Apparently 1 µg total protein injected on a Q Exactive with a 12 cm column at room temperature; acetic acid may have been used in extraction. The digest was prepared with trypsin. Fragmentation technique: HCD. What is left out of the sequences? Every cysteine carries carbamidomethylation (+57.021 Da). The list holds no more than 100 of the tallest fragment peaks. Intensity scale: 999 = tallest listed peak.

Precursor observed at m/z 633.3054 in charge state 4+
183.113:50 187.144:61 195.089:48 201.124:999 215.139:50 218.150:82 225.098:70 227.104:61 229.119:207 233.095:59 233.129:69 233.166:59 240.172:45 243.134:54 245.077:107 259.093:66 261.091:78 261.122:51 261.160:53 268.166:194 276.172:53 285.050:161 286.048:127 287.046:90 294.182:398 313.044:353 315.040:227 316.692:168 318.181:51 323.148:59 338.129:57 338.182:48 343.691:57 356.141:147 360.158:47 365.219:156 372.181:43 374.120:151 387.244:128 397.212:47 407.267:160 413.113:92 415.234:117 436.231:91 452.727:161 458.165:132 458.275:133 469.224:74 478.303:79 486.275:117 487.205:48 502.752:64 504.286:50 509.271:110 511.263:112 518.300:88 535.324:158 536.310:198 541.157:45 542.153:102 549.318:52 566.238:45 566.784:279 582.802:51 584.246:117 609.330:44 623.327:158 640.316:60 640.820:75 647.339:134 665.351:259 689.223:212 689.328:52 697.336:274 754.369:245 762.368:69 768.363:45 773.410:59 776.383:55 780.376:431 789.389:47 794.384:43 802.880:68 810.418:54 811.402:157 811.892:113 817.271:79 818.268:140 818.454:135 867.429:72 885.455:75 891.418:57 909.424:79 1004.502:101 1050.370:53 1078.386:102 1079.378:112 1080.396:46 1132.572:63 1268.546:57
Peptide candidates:
* DIMSHIIGHQLFDNEDEELFK	confident, 99%
Theoretical neutral mass: 2529.1846 Da | Precursor error: +3.1 ppm | Matched intensity: 53% | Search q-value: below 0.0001 | Order taken from the database: D1-I2, S4-H5, G8-H9, F12-D13, F20-K21
Fragment ions:
a_2: 201.124
y_6: 780.376
y_2: 294.182
b_10^2: 566.784
b_6: 697.336
y_5: 665.351
b_13^2: 754.369
b_2: 229.119
y_4: 536.310
y_3: 407.267
b_11^2: 623.327
b_14^2: 811.402
internal EDE: 374.120
internal MSH: 356.141
y_5-H2O: 647.339
b_5: 584.246
internal ED: 245.077
b_9: 1004.502
internal IGHQ: 436.231
y_4-H2O: 518.300
y_7: 909.424
internal IMSH: 469.224
internal SH: 225.098
y_6-H2O: 762.368
b_14-NH3^2: 802.880
internal EE: 259.093
b_9^2: 502.752
b_10: 1132.572
internal GHQ: 323.148
internal LF-CO: 233.166
internal MSH-H2O: 338.129
y_10-NH3: 1268.546
y_7-H2O: 891.418
b_7: 810.418
internal EL: 243.134
internal LF: 261.160
y_2-H2O: 276.172
internal EL-CO: 215.139
internal GH: 195.089
internal DEEL: 487.205
internal SHI: 338.182
b_3: 360.158
b_5-H2O: 566.238
internal EEL: 372.181